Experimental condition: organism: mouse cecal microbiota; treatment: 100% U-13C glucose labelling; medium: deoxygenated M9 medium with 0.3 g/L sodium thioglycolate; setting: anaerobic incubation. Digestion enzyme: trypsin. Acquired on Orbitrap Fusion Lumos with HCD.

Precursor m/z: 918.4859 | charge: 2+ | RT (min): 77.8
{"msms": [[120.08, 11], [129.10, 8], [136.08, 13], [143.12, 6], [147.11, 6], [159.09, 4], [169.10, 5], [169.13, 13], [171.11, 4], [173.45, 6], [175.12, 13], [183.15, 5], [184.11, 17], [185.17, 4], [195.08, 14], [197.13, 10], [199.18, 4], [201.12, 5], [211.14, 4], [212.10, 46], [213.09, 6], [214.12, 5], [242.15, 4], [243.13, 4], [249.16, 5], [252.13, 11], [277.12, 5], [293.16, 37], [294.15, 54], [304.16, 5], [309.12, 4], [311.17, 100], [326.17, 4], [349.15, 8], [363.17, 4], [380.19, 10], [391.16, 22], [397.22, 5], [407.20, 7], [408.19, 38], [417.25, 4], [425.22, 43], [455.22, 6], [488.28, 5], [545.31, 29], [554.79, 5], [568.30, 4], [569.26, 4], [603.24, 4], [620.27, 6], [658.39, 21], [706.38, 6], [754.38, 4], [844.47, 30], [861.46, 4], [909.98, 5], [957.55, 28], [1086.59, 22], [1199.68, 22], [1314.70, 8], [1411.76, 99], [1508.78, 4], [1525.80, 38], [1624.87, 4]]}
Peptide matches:
1) NPVNPDLELWIGALER	99%
Mods: none | Formula: C83H130N22O25 | Theoretical neutral mass: 1834.9577 Da
Annotated peaks:
| m/z | ion |
|---|---|
| 311.17 | b3 |
| 1411.76 | y12 |
| 294.15 | b3-NH3 |
| 212.10 | b2 |
| 425.22 | b4 |
| 408.19 | b4-NH3 |
| 1525.80 | y13 |
| 293.16 | b3-H2O |
| 844.47 | y7 |
| 545.31 | y5 |
| 957.55 | y8 |
| 1086.59 | y9 |
| 1199.68 | y10 |
| 658.39 | y6 |
| 184.11 | a2 |
| 195.08 | b2-NH3 |
| 169.13 | PV-CO internal |
| 175.12 | y1 |
| 197.13 | PV internal |
| 1314.70 | y11 |
| 407.20 | b4-H2O |
| 455.22 | PDLE internal |
| 620.27 | b6-NH3 |
| 213.09 | PD internal |
| 706.38 | y12^2 |
| 143.12 | IG-CO internal |
| 909.98 | parent-NH3^2 |
| 397.22 | a4 |
| 304.16 | y2 |
| 488.28 | y4 |
| 214.12 | VN internal |
| 1624.87 | y14 |
| 1508.78 | y13-NH3 |
| 417.25 | y3 |
| 243.13 | LE internal |
| 171.11 | IG internal |
| 326.17 | PDL internal |
| 159.09 | imm. W |
| 861.46 | y15^2 |
| 568.30 | PDLEL internal |
| 242.15 | IGA internal |
| 754.38 | PDLELW internal |